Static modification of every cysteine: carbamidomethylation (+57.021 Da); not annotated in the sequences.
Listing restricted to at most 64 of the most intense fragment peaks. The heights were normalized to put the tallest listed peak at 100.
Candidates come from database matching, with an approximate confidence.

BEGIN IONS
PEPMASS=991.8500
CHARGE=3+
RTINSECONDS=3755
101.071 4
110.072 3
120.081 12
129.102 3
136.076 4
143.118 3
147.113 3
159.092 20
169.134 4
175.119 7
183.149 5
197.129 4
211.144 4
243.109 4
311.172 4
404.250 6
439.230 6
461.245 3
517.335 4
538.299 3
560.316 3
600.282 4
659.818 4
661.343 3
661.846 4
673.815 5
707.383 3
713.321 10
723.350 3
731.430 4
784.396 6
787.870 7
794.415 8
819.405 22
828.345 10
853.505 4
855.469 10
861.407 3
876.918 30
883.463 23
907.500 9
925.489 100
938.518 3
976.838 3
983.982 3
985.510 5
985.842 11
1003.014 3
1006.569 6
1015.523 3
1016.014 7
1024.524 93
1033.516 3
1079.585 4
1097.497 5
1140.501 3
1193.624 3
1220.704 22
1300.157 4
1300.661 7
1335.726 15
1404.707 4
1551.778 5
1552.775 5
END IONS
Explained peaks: y1 +R (175.12); y4 +GQT (461.25); y5 +V (560.32); y6 +F (707.38); y7 +S (794.42); y8 +L (907.50); y9 +V (1006.57); y11 +TL (1220.70); y12 +D (1335.73); y18^2+ (1024.52); b8 (925.49); b14^2+ (819.41); b15^2+ +D (876.92); b17^2+ +TL (983.98); b18^2+ +V (1033.52); y18-H2O^2+ (1015.52); y18-NH3^2+ (1016.01); y23-NH3^2+ (1300.16); b12-NH3 (1404.71); a2 (143.12); precursor-H2O^3+ (985.51); precursor-NH3^3+ (985.84); PL-CO internal (183.15); PL internal (211.14); PNRETD internal (713.32); imm. Q (101.07); imm. F (120.08); imm. W (159.09); y23-NH3^2+ isotope (1300.66)
Peptide: GLWPLRSDPNRETDDTLVLSFVGQTR isolated at M+1
Confidence: 90%
Modifications: none
Calculated mass: 2971.5152 Da
From protein: DNA damage-binding protein 1 (DDB1, Q16531)
Location: 409-434
Protein's organism: Homo sapiens
Order not shown by the fragments: G1-D8, P9-D14, T16-L17, G23-T25

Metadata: The biological source of the sample is Homo sapiens. Recorded for this sample: strain: HEK293; material: cells; extract: total proteome; method: SILAC labelling; fraction: 03. Proteins were proteolysed with trypsin. How were the ions fragmented? By HCD.